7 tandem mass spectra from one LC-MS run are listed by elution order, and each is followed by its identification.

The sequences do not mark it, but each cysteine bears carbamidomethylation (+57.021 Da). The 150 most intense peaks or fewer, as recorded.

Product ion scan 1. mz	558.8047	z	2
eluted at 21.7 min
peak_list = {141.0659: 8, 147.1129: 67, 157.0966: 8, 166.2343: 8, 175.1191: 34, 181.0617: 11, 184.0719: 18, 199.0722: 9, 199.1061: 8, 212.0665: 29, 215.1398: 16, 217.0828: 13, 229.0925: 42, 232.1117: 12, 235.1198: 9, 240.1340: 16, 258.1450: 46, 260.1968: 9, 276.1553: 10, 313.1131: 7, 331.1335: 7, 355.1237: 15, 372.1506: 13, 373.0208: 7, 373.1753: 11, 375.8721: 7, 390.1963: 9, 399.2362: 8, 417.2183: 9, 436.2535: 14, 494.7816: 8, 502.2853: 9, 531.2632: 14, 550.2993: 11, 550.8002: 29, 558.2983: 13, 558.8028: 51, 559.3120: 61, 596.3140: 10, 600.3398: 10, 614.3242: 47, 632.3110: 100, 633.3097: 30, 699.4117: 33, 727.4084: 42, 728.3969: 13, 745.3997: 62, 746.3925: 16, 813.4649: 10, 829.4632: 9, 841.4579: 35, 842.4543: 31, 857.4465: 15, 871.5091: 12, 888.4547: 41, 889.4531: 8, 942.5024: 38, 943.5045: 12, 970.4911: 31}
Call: EIRSQLNEK
How sure: 98%
Chemical formula: C46H81N15O17; Cleavages seen: 5 of 8
Matched peaks: y1 at 147.1129, a2 at 215.1398, b4-NH3++ at 235.1198, y2-H2O at 258.1450, y2 at 276.1553, y3-NH3 at 373.1753, y3 at 390.1963, b3 at 399.2362, prec-NH3++ at 550.2993, prec++ at 558.8028, b5-H2O at 596.3140, b5 at 614.3242, a6 at 699.4117, b6 at 727.4084, b7 at 841.4579, b7 M+1 at 842.4543, y7-NH3 at 857.4465, a8 at 942.5024, a8 M+1 at 943.5045, b8 at 970.4911

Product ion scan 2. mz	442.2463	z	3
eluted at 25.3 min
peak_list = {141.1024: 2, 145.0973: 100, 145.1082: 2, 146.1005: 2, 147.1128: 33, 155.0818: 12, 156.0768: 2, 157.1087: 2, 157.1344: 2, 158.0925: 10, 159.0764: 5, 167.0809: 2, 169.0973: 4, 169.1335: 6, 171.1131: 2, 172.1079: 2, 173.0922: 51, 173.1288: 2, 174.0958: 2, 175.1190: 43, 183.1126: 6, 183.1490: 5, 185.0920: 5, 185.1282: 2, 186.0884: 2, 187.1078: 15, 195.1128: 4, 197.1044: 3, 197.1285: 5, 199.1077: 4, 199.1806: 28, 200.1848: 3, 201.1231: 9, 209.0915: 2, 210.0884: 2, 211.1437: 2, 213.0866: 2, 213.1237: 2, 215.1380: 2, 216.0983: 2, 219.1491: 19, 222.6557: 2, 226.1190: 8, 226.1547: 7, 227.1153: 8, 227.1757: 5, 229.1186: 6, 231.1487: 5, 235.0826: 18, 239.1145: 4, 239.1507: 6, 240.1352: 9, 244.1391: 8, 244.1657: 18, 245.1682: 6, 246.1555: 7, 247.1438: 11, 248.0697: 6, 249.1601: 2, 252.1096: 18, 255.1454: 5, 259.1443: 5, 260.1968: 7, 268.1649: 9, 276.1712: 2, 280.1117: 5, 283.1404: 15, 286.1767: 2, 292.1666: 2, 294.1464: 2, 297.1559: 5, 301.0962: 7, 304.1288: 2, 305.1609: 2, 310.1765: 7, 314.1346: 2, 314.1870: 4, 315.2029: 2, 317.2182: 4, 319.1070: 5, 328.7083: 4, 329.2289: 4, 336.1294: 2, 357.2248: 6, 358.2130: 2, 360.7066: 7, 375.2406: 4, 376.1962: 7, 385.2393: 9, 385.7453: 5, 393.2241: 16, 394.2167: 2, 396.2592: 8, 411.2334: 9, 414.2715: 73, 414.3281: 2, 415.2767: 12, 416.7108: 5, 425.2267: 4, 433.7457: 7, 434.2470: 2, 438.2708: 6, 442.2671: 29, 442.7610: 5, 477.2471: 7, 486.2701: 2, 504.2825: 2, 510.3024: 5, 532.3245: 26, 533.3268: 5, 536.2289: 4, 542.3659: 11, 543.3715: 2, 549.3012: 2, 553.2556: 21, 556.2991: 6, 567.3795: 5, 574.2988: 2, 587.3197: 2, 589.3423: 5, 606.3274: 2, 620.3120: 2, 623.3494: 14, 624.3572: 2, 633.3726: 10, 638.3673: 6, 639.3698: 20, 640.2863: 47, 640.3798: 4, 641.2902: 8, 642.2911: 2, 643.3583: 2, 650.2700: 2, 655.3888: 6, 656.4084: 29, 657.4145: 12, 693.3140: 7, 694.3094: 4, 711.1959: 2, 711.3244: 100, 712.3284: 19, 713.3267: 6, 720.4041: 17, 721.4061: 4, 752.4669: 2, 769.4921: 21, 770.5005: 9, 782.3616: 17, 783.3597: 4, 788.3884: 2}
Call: KFVETPGQKYK
How sure: 90%
Chemical formula: C62H97N15O17; Cleavages seen: 8 of 10
Matched peaks: y1 at 147.1128, b2-NH3 at 259.1443, b2 at 276.1712, y2-H2O at 292.1666, y2 at 310.1765, b3-H2O at 357.2248, b3-NH3 at 358.2130, y6++ at 360.7066, b3 at 375.2406, y7++ at 411.2334, y3 at 438.2708, b4-H2O at 486.2701, b4 at 504.2825, y4-NH3 at 549.3012, b5-H2O at 587.3197, y5-NH3 at 606.3274, y5 at 623.3494, y5 M+1 at 624.3572, y6 at 720.4041, y6 M+1 at 721.4061
Another precursor seems to contribute: TAASCFAR (2+), giving b2 at 173.0922, y1 at 175.1190, y2 at 246.1555, y3 at 393.2241, y4 at 553.2556, y5 at 640.2863, y6 at 711.3244, y7 at 782.3616

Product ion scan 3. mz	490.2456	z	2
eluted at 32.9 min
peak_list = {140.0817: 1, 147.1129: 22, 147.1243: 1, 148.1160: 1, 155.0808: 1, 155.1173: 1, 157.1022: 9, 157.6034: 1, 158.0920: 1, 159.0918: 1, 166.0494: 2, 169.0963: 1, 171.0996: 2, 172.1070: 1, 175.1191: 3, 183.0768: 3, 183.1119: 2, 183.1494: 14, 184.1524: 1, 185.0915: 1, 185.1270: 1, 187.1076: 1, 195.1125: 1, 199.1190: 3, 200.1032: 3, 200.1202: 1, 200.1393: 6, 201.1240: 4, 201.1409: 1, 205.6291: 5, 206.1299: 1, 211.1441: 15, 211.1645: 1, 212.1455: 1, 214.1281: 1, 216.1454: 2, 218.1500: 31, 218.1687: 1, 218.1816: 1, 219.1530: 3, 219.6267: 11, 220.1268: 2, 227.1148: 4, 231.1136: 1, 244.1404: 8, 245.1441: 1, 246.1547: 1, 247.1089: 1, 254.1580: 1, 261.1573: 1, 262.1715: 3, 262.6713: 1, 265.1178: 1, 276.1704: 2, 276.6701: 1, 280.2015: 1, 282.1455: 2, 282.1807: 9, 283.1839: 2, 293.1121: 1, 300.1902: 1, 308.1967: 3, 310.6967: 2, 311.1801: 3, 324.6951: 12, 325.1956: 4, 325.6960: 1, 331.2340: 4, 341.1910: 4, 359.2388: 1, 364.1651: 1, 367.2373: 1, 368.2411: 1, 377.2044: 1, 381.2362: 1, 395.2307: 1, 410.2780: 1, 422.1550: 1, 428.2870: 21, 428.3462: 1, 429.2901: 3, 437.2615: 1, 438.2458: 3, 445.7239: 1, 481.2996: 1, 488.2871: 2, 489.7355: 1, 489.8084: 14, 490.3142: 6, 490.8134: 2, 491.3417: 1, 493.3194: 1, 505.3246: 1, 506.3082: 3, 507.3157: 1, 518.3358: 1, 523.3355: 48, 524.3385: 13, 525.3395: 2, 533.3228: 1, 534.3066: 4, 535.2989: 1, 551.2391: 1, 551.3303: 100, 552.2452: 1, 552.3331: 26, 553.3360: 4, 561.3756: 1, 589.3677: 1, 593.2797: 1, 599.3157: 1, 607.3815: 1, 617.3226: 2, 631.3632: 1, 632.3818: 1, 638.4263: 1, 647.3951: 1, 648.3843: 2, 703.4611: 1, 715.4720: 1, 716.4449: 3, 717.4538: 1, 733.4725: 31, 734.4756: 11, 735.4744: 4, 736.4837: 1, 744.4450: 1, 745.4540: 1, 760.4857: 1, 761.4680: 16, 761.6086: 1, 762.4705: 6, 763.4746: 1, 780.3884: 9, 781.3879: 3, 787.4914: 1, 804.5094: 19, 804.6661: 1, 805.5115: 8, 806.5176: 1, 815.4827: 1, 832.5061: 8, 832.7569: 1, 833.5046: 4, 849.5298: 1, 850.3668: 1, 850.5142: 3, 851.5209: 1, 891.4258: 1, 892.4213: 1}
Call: AQYEELAR
How sure: 85%
Alternatives: something unlisted, 15%
Chemical formula: C42H66N12O15; Cleavages seen: 6 of 7
Matched peaks: y1-NH3 at 158.0920, a2 at 172.1070, y1 at 175.1191, b2-NH3 at 183.0768, b2 at 200.1032, y2 at 246.1547, y3 at 359.2388, y7-H2O++ at 445.7239, y4 at 488.2871, y5-H2O at 599.3157, y5 at 617.3226, y6 at 780.3884, y6 M+1 at 781.3879, y7-NH3 at 891.4258, y7-NH3 M+1 at 892.4213
Another precursor seems to contribute: RSPPIPLAK (2+), giving y1 at 147.1129, y2 at 218.1500, b2 at 244.1404, y3 at 331.2340, b3 at 341.1910, y4 at 428.2870, b4 at 438.2458, b5 at 551.3303, y6 at 638.4263, b6 at 648.3843, y7 at 735.4744, b7 at 761.4680, b8 at 832.5061

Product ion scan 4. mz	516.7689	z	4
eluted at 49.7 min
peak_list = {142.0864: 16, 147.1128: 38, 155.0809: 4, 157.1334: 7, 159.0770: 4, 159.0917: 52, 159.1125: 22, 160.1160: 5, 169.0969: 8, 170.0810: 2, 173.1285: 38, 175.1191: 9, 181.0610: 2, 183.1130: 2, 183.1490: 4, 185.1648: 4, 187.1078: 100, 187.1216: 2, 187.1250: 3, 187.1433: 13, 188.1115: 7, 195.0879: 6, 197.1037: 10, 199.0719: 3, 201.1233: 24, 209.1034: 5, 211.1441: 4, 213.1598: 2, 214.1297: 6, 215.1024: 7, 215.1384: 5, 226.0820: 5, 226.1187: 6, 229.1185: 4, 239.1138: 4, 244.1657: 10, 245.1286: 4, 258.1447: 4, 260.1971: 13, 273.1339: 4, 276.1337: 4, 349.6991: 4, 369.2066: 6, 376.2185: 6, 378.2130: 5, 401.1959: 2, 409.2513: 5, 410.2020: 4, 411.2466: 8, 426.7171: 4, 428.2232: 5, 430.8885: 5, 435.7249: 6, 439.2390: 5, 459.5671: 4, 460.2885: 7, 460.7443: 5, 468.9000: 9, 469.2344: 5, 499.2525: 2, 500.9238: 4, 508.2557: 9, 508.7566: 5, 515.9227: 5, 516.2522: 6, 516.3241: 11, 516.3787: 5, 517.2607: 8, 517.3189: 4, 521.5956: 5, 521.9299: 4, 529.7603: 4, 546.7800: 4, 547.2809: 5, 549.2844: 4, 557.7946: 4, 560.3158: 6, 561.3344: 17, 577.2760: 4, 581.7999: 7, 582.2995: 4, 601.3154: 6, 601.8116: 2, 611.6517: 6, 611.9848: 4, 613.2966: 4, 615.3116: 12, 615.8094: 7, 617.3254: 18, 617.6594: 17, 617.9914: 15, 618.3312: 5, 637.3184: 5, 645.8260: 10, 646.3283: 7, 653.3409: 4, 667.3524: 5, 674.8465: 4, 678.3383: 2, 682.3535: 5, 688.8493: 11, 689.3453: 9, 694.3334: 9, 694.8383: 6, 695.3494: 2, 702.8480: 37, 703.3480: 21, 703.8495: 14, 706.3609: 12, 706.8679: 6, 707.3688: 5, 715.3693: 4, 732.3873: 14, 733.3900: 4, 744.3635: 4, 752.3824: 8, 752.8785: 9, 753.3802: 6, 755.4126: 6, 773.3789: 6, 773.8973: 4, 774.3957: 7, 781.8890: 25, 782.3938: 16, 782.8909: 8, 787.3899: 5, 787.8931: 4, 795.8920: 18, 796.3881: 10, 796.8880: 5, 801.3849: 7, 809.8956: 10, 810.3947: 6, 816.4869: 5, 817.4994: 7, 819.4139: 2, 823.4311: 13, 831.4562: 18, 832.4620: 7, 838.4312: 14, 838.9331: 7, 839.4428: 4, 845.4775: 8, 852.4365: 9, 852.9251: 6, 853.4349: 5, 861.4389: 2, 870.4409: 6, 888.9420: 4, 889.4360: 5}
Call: DVGRPQPGREHFQNWLK
How sure: 99%
Chemical formula: C92H138N30O25; Cleavages seen: 10 of 16
Matched peaks: y1 at 147.1128, imm. W at 159.0917, a2 at 187.1078, b2 at 215.1024, y2 at 260.1971, b4 at 428.2232, internal GRPQ at 439.2390, b12+++ at 459.5671, b5-NH3 at 508.2557, b10++ at 546.7800, b10++ M+1 at 547.2809, y4 at 560.3158, b11++ at 615.3116, b11++ M+1 at 615.8094, y15+++ at 617.3254, y15+++ M+1 at 617.6594, y15+++ M+2 at 617.9914, y15+++ M+3 at 618.3312, b6 at 653.3409, b12++ at 688.8493, b12++ M+1 at 689.3453, y11++ at 706.3609, y11++ M+1 at 706.8679, y11++ M+2 at 707.3688, b7-H2O at 732.3873, b7-H2O M+1 at 733.3900, b13-NH3++ at 744.3635, b13++ at 752.8785, b13++ M+1 at 753.3802, b14-NH3++ at 801.3849, b14++ at 809.8956, b14++ M+1 at 810.3947

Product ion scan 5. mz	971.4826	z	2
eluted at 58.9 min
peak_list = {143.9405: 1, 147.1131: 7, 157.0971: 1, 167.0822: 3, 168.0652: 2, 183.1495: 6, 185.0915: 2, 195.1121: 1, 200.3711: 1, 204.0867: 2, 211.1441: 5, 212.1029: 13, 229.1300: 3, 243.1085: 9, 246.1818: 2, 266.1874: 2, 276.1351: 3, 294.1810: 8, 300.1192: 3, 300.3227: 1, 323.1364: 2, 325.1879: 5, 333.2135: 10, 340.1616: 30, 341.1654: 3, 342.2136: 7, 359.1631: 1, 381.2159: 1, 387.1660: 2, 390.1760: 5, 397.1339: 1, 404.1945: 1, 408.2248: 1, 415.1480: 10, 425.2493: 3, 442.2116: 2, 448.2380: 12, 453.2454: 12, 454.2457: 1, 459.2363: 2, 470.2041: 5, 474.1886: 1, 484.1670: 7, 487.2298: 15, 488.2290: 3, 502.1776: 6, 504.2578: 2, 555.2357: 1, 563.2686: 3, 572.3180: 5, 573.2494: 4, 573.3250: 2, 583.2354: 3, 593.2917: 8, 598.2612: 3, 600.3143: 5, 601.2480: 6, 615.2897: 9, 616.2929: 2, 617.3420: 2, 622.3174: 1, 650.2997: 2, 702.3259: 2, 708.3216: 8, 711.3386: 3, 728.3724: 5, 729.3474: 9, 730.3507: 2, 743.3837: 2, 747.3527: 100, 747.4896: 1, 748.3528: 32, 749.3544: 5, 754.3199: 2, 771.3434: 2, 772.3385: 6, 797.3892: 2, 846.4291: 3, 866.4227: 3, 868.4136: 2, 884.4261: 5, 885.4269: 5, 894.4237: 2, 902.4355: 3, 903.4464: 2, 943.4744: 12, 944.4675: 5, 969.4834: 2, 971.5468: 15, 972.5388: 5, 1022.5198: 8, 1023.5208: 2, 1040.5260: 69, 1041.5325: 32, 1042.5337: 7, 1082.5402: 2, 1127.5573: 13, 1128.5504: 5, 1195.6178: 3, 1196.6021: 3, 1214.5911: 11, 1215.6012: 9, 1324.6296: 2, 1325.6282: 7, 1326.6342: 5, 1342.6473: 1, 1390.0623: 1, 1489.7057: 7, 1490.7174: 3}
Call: IPNQFQSSPPVPSDDSVK
How sure: 99%
Chemical formula: C85H132N22O30; Cleavages seen: 16 of 17
Matched peaks: y1 at 147.1131, internal SP-CO at 157.0971, internal SP-H2O at 167.0822, a2 at 183.1495, internal SP at 185.0915, internal PP at 195.1121, b2 at 211.1441, internal PN at 212.1029, internal NQ at 243.1085, y2 at 246.1818, internal QF at 276.1351, internal PPV at 294.1810, internal PSD at 300.1192, b3 at 325.1879, y3 at 333.2135, internal PNQ at 340.1616, internal PNQ M+1 at 341.1654, internal SPPV at 381.2159, internal NQF at 390.1760, internal QFQ at 404.1945, internal PSDD at 415.1480, a4 at 425.2493, y4 at 448.2380, b4 at 453.2454, b4 M+1 at 454.2457, internal PNQF at 487.2298, internal PNQF M+1 at 488.2290, internal PSDDS at 502.1776, y5 at 563.2686, a5 at 572.3180, a5 M+1 at 573.3250, internal PPVPSD at 593.2917, b5 at 600.3143, internal PSDDSV at 601.2480, internal PNQFQ at 615.2897, internal PNQFQ M+1 at 616.2929, y6 at 650.2997, internal PNQFQS at 702.3259, b6 at 728.3724, y7-H2O at 729.3474, y7-H2O M+1 at 730.3507, y7 at 747.3527, y7 M+1 at 748.3528, y7 M+2 at 749.3544, b7-H2O at 797.3892, y8 at 846.4291, b8-H2O at 884.4261, b8-H2O M+1 at 885.4269, b8 at 902.4355, b8 M+1 at 903.4464, y9 at 943.4744, y10-H2O at 1022.5198, y10-H2O M+1 at 1023.5208, y10 at 1040.5260, y10 M+1 at 1041.5325, y10 M+2 at 1042.5337, y11 at 1127.5573, b11 at 1195.6178, y12 at 1214.5911, y12 M+1 at 1215.6012, y13-H2O at 1324.6296, y13-NH3 at 1325.6282, y13-NH3 M+1 at 1326.6342, y13 at 1342.6473, y14 at 1489.7057, y14 M+1 at 1490.7174

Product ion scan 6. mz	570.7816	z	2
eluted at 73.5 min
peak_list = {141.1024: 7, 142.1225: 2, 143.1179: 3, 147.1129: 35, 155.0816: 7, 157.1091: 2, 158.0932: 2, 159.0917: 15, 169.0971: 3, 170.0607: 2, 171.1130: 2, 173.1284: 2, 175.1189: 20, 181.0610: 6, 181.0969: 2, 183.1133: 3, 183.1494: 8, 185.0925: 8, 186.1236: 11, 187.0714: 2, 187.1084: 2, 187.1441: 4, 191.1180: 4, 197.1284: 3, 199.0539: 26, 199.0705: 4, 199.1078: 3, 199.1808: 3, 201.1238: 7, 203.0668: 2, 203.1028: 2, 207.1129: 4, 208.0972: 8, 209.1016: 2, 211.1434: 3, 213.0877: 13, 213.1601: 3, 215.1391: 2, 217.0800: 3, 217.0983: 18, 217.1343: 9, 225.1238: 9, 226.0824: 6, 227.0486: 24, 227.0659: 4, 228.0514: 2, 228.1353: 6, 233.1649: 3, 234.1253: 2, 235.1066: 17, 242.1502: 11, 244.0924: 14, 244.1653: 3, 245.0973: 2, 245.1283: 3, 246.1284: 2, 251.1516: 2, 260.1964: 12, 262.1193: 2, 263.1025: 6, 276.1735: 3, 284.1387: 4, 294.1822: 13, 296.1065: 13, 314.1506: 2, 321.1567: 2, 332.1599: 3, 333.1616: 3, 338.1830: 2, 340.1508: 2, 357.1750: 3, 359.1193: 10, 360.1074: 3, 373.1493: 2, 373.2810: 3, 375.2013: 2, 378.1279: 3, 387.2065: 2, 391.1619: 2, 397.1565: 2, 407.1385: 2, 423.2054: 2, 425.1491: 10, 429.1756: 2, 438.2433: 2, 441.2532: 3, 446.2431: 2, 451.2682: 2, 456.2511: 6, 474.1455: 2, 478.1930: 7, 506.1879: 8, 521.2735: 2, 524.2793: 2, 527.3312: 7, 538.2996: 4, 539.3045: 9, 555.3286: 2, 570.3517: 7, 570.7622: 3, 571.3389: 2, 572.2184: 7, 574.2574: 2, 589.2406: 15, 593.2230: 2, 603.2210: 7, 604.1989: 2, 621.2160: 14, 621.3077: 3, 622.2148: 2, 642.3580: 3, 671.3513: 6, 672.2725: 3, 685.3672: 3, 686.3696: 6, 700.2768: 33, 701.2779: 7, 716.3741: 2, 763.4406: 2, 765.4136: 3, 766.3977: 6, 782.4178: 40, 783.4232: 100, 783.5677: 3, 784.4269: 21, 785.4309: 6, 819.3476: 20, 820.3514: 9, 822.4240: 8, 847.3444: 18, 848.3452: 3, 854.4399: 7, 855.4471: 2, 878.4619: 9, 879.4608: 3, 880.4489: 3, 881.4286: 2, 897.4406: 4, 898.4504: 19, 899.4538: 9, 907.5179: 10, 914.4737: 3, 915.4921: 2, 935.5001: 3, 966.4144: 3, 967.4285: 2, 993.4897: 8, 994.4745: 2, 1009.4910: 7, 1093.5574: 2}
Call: FDDENFILK
How sure: 90%
Chemical formula: C53H77N11O17; Cleavages seen: 7 of 8
Matched peaks: y1 at 147.1129, a2 at 235.1066, y2 at 260.1964, b2 at 263.1025, y3 at 373.2810, b3 at 378.1279, a5 at 593.2230, b5 at 621.2160, b5 M+1 at 622.2148, y6 at 763.4406, y7 at 878.4619, y7 M+1 at 879.4608, y8 at 993.4897
Another precursor seems to contribute: LQDPFSLYR (2+), giving y1 at 175.1189, b2 at 242.1502, y2 at 338.1830, b3 at 357.1750, y3 at 451.2682, y4 at 538.2996, y5 at 685.3672, y6 at 782.4178, y7 at 897.4406

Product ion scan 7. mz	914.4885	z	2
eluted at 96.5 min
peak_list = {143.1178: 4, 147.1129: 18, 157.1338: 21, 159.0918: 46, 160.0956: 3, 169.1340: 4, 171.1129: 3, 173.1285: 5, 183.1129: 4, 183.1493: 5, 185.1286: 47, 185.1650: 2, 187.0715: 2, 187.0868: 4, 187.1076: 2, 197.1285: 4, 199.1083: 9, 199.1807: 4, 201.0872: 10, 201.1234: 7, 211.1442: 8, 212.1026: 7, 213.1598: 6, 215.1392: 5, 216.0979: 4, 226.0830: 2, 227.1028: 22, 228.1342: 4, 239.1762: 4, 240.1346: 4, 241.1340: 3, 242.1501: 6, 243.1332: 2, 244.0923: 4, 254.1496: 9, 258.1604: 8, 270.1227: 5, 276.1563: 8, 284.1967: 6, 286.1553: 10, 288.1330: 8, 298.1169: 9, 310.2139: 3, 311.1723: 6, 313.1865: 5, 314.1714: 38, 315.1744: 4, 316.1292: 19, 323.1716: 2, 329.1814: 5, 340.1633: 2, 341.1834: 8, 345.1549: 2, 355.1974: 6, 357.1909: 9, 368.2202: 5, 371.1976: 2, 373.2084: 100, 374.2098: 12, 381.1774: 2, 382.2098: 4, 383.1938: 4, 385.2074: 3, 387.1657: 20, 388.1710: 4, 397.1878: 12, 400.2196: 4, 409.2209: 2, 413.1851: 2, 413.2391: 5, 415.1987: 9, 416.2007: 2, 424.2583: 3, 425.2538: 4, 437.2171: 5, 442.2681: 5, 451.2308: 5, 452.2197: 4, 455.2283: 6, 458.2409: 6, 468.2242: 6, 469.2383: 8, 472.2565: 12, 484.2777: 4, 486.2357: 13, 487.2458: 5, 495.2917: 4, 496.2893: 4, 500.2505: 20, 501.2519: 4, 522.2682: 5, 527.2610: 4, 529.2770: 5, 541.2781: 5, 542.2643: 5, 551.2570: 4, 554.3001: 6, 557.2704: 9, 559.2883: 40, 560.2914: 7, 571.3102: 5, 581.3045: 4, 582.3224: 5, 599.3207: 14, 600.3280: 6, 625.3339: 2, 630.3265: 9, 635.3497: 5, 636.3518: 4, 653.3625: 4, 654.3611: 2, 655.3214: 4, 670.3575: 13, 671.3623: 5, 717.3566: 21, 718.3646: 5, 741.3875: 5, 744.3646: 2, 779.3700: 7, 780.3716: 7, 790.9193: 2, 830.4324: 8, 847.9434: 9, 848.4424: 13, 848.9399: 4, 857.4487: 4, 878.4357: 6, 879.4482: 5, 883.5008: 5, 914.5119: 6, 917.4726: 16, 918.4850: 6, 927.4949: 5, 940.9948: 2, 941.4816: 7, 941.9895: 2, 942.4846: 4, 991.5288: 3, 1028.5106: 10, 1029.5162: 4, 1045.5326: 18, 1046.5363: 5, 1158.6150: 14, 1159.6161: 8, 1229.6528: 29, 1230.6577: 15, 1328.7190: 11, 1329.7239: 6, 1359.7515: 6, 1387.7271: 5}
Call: LAEWVAIQSISAWPEK
How sure: 99%
Chemical formula: C86H130N20O24; Cleavages seen: 13 of 15
Matched peaks: internal VA-CO at 143.1178, y1 at 147.1129, a2 at 157.1338, imm. W at 159.0918, imm. W M+1 at 160.0956, internal VA at 171.1129, internal SI-CO at 173.1285, internal SI-H2O at 183.1129, b2 at 185.1286, internal PE-CO at 199.1083, internal AE at 201.0872, internal SI at 201.1234, internal QS at 216.0979, internal PE at 227.1028, internal IQ at 242.1501, internal WV-CO at 258.1604, y2 at 276.1563, internal VAI at 284.1967, internal WV at 286.1553, internal EW-CO at 288.1330, internal EW-H2O at 298.1169, internal IQS-H2O at 311.1723, internal AIQ at 313.1865, b3 at 314.1714, b3 M+1 at 315.1744, internal EW at 316.1292, internal IQS at 329.1814, internal SAW at 345.1549, y3-H2O at 355.1974, internal WVA at 357.1909, y3 at 373.2084, y3 M+1 at 374.2098, internal AEW at 387.1657, internal AEW M+1 at 388.1710, internal EWV-H2O at 397.1878, internal AIQS at 400.2196, internal WPE at 413.1851, internal EWV at 415.1987, internal EWV M+1 at 416.2007, internal IQSI at 442.2681, internal ISAW at 458.2409, a4 at 472.2565, internal AEWV at 486.2357, b4 at 500.2505, b4 M+1 at 501.2519, y4-H2O at 541.2781, y4-NH3 at 542.2643, y4 at 559.2883, y4 M+1 at 560.2914, b5-H2O at 581.3045, b5 at 599.3207, b5 M+1 at 600.3280, y5 at 630.3265, b6 at 670.3575, b6 M+1 at 671.3623, y6 at 717.3566, y6 M+1 at 718.3646, y8 at 917.4726, y9-NH3 at 1028.5106, y9-NH3 M+1 at 1029.5162, y9 at 1045.5326, y9 M+1 at 1046.5363, y10 at 1158.6150, y10 M+1 at 1159.6161, y11 at 1229.6528, y11 M+1 at 1230.6577, y12 at 1328.7190, y12 M+1 at 1329.7239

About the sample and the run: Material from Equus caballus was analysed. Plasma lysed in Na2CO3 with inhibitors, sonicated, urea/thiourea denatured, reduced (DTT), alkylated (iodoacetamide), Lys-C/trypsin digested, lipids precipitated with formic acid, desalted; processed in batches of 12; LC-MS/MS on Orbitrap (Exactive Plus / Exploris 480). Enzyme used for proteolysis: trypsin. MS2 fragmentation method: HCD.